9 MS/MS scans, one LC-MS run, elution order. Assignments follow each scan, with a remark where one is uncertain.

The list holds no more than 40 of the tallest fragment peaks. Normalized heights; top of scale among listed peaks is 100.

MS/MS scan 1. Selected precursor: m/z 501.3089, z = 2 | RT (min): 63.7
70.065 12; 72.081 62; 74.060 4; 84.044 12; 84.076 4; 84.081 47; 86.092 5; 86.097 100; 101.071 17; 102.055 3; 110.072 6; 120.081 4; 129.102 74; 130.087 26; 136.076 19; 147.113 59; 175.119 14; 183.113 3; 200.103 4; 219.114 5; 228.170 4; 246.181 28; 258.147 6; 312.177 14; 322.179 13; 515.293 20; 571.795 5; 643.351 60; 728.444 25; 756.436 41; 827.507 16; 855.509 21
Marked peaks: no ion series assigned
Candidates, best first: not identified

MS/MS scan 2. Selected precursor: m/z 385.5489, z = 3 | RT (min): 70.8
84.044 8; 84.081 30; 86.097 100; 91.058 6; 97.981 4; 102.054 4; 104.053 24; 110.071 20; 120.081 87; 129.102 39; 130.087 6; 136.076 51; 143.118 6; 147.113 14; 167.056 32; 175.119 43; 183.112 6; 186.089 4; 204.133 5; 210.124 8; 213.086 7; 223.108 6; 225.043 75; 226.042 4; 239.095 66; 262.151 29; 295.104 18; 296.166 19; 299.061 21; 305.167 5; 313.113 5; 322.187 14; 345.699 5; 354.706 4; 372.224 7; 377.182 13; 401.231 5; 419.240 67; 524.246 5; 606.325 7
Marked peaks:
| m/z | ion |
|---|---|
| 175.119 | y(1) +R |
| 322.187 | y(2) +F |
| 419.240 | y(3) +P |
| 210.124 | y(3)^2 |
| 524.246 | b(4) |
| 401.231 | y(3)-H2O |
| 102.054 | a(1) |
| 84.044 | Imm-E-H2O |
| 84.081 | Imm-K-NH3 |
| 86.097 | Imm-L/I |
| 110.071 | Imm-H |
| 120.081 | Imm-F |
Candidates, best first:
- EHKEIVPFR - low, 40%

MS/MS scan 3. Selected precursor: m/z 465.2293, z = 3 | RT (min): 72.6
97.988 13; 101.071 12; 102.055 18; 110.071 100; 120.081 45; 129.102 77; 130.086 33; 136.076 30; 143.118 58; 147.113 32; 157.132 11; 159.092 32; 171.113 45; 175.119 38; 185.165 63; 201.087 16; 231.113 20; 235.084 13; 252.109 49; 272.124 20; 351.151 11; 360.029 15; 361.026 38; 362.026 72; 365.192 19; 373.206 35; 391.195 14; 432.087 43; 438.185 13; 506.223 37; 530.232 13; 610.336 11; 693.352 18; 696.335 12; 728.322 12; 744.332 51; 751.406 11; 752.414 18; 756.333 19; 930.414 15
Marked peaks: no ion series assigned
Candidates, best first: none found

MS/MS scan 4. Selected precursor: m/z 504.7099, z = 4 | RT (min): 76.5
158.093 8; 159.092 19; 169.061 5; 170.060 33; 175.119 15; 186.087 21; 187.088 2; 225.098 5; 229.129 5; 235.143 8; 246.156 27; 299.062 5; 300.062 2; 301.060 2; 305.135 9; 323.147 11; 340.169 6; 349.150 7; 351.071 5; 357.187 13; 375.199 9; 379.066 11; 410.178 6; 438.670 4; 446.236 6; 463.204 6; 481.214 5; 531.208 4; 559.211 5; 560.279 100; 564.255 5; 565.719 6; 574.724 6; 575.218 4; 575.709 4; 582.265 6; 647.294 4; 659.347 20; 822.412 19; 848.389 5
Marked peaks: no ion series assigned
Candidates, best first: no peptide assigned

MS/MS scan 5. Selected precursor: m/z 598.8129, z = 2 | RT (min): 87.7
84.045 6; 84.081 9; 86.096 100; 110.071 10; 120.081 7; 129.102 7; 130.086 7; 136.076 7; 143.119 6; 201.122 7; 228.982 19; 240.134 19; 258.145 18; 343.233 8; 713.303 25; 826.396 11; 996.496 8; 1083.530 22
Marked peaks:
| m/z | ion |
|---|---|
| 996.496 | y(9) |
| 1083.530 | y(10) +S |
| 201.122 | b(2) +IS |
| 258.145 | b(3) +G |
| 129.102 | y(1)-H2O |
| 130.086 | y(1)-NH3 |
| 240.134 | b(3)-H2O |
| 84.045 | Imm-E-H2O |
| 84.081 | Imm-K-NH3 |
| 86.096 | Imm-L/I |
| 136.076 | Imm-Y |
Candidates, best first:
- ISGAYDSVKEK - moderate, 75%

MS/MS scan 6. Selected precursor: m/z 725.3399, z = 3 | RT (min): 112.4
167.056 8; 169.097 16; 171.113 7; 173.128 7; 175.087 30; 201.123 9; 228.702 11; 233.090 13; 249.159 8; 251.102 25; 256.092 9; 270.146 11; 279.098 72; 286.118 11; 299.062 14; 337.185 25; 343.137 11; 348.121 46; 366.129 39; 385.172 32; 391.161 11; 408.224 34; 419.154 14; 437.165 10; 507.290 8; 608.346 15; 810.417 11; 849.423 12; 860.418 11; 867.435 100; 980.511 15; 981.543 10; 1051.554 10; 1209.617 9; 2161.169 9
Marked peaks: no ion series assigned
Candidates, best first: none found

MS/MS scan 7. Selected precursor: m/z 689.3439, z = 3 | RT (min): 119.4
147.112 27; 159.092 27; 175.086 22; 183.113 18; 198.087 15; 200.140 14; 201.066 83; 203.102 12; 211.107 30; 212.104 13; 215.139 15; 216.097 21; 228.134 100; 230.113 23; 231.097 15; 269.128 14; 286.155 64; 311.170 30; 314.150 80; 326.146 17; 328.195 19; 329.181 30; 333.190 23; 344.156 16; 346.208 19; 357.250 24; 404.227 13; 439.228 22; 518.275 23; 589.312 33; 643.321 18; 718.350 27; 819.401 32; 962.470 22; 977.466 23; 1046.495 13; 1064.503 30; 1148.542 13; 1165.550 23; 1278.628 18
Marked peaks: no ion series assigned
Candidates, best first: unassigned

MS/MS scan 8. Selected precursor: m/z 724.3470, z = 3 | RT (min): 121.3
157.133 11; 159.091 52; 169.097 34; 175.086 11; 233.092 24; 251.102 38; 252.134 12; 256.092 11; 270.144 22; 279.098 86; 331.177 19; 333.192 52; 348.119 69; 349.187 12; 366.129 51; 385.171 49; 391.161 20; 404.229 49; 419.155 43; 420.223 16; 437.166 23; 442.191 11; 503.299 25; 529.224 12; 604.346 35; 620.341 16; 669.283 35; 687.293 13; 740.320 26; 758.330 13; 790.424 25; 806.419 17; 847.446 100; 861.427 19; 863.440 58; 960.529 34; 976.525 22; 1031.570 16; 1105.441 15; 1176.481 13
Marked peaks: no ion series assigned
Candidates, best first: not identified

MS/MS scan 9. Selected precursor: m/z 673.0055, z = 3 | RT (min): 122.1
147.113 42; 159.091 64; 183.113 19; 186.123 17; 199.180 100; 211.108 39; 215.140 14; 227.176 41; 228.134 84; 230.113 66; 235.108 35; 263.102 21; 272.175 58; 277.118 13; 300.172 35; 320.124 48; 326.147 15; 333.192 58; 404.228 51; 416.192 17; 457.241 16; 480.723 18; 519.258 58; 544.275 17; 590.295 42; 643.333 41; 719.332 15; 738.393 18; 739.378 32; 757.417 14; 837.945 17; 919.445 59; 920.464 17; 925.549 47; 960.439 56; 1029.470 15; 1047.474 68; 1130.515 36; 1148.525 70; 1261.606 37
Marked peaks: no ion series assigned
Candidates, best first: unassigned

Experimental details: Taxon: Caenorhabditis elegans. Conditions of this sample: material: whole animals, neuronal proteins labelled by TurboID; genotype: pkc-1(nj3) loss of function; pan-neuronal TurboID; time: young adult; extract: streptavidin-enriched proteins, total peptides. Proteolysis: trypsin. Fragment spectra were generated by HCD and measured on Q Exactive HF.